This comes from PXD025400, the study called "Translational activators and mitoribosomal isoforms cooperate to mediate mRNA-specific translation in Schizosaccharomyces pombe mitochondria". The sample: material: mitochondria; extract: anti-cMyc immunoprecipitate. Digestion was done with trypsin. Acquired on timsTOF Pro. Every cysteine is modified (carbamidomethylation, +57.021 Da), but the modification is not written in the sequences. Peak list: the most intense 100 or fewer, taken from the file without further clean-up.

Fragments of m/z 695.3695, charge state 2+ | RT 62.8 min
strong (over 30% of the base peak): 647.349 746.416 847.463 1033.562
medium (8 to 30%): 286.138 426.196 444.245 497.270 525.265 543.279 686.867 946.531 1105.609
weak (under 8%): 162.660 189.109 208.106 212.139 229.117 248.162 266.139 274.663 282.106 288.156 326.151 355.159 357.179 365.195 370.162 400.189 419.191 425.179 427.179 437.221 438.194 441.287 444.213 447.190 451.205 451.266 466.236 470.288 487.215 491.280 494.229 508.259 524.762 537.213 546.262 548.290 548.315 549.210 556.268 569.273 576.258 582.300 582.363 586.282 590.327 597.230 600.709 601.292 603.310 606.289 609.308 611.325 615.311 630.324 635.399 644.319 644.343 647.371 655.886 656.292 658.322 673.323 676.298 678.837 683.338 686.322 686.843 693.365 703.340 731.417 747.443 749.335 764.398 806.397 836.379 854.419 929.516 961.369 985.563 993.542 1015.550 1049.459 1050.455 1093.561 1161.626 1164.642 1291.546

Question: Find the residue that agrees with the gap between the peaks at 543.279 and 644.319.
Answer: Observed difference: 101.040. Matching residue: threonine (T). Residue mass: 101.048.

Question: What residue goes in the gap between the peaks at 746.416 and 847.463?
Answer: The residue mass of threonine (T) is 101.048, which matches the gap of 101.047.

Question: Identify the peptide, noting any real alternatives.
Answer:
1) DLGASVTVGNSLTR - almost certain

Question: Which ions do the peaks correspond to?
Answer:
| m/z | ion |
|---|---|
| 229.117 | b2 |
| 286.138 | b3 |
| 288.156 | internal SVT |
| 357.179 | b4 |
| 365.195 | y7-NH3 2+ |
| 426.196 | b5-H2O |
| 444.213 | b5 |
| 525.265 | b6-H2O |
| 543.279 | b6 |
| 590.327 | y5 |
| 630.324 | y6-NH3 |
| 644.319 | b7 |
| 647.349 | y6 |
| 686.867 | precursor-NH3 2+ |
| 746.416 | y7 |
| 847.463 | y8 |
| 929.516 | y9-NH3 |
| 946.531 | y9 |
| 1015.550 | y10-H2O |
| 1033.562 | y10 |
| 1161.626 | y12 |

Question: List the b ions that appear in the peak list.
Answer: b2, b3, b4, b5, b6 and b7.